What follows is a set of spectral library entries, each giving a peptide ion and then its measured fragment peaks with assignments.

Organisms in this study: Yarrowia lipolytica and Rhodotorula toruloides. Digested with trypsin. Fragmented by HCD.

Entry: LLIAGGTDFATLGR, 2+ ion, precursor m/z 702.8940
110.497	2	?
110.504	2	?
118.390	2	?
118.398	2	?
130.955	1	?
146.399	1	?
157.133	6	int(IA-CO)
166.771	1	?
169.132	1	?
175.119	3	y1
178.320	7	?
185.128	8	int(IA)
197.218	1	?
199.159	1	?
199.180	42	a2
199.823	1	?
201.122	1	?
221.876	1	?
224.144	1	?
227.175	60	b2
227.903	1	?
232.140	5	y2
242.150	4	int(IAG)
253.191	1	?
295.237	4	?
298.212	7	int(LIA)
299.172	1	int(IAGG)
327.245	2	?
340.259	24	b3
345.222	3	y3
355.234	6	int(LIAG)
382.206	1	?
383.302	3	a4
383.570	1	?
411.295	6	b4
446.271	3	y4
468.317	2	b5
488.746	3	y10-H2O++
517.308	7	y5
524.262	2	y11-H2O++
533.269	5	y11++
573.796	1	?
580.808	6	y12-H2O++
589.812	18	y12++
600.347	1	?
631.342	1	?
646.356	2	y13++
664.378	13	y6
693.887	3	precursor-H2O++
779.407	11	y7
801.139	1	?
880.451	9	y8
913.468	1	?
919.471	2	?
937.472	26	y9
976.479	6	y10-H2O
994.492	100	y10
1047.515	4	y11-H2O
1065.260	2	?
1065.531	99	y11
1160.621	2	?
1178.613	43	y12
1291.680	2	?
Probability correct: 0.99

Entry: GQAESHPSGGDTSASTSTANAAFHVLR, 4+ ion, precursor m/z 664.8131
110.071	16	immonium H
129.066	21	?
141.066	16	int(SA-H2O)
143.081	7	int(AA)
152.034	22	?
158.093	6	a2
159.077	10	int(SA)
161.092	7	int(TS-CO)
169.061	57	b2-NH3
171.077	19	int(TS-H2O)
175.120	21	y1
178.312	9	?
178.327	9	?
186.088	82	b2
189.087	13	int(TS)
225.098	8	int(SH)
240.098	9	b3-NH3
242.114	11	int(PSG)
257.125	20	b3
262.669	8	y4++
288.203	12	y2
342.149	18	?
371.139	9	?
371.723	8	y6++
387.273	18	y3
407.242	10	y7++
413.187	38	?
425.178	13	int(AESH)
456.229	7	?
464.263	11	y8++
484.224	32	?
499.784	22	y9++
504.709	8	?
513.705	6	?
524.333	36	y4
540.220	8	?
541.302	8	y10-H2O++
550.309	25	y10++
553.733	8	b12-H2O++
579.727	7	?
580.228	7	?
584.243	6	?
588.735	9	?
593.825	48	y11++
597.255	16	b13-H2O++
597.746	9	b13-NH3++
606.252	8	b13++
610.265	18	b6
632.767	8	b14-H2O++
634.259	11	?
635.362	6	?
635.883	33	?
644.347	39	y12++
647.308	6	?
651.807	7	?
655.280	8	?
656.317	10	?
667.780	7	?
669.856	18	?
671.402	44	y5
677.784	10	?
679.351	8	y13-NH3++
687.863	64	y13++
705.370	9	?
718.301	7	?
719.301	7	?
723.384	27	y14++
742.440	52	y6
757.702	11	y23+++
766.904	11	y15++
800.711	12	y24+++
806.707	9	?
812.384	11	?
812.722	27	?
813.477	35	y7
818.726	17	?
824.396	57	y25+++
824.728	100	y25+++ iso1
838.343	11	?
850.340	7	?
927.523	62	y8
939.392	12	?
998.560	38	y9
1008.405	10	?
1014.990	7	y21-H2O++
1023.415	11	b11
1024.000	41	y21++
1026.418	7	?
1079.439	7	?
1097.461	10	?
1099.606	25	y10
1100.596	9	?
1124.459	8	b12
1166.465	7	?
1167.493	7	?
1184.480	6	?
1186.640	24	y11
1211.495	7	b13
1212.490	9	b13 iso1
1287.673	7	y12
Probability correct: 0.99

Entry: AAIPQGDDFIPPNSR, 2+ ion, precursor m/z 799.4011
136.074	2	?
175.119	3	y1
178.314	9	?
225.573	3	?
226.117	9	int(PQ)
257.311	3	?
288.164	2	?
377.777	3	?
398.166	6	int(PQGD)
398.225	3	?
412.271	3	?
473.244	4	y4
513.196	5	int(PQGDD)
553.273	4	y5-NH3
570.298	82	y5
660.263	4	int(PQGDDF)
663.312	7	y12-NH3++
671.822	100	y12++
683.382	4	y6
698.882	3	?
728.358	7	y13++
745.354	7	?
759.386	7	?
773.345	17	?
776.876	7	?
830.443	7	y7
915.416	7	b9
945.484	5	y8
1028.499	6	b10
1117.522	18	y10
1186.614	4	?
1245.599	5	y11
1342.634	31	y12
Probability correct: 0.99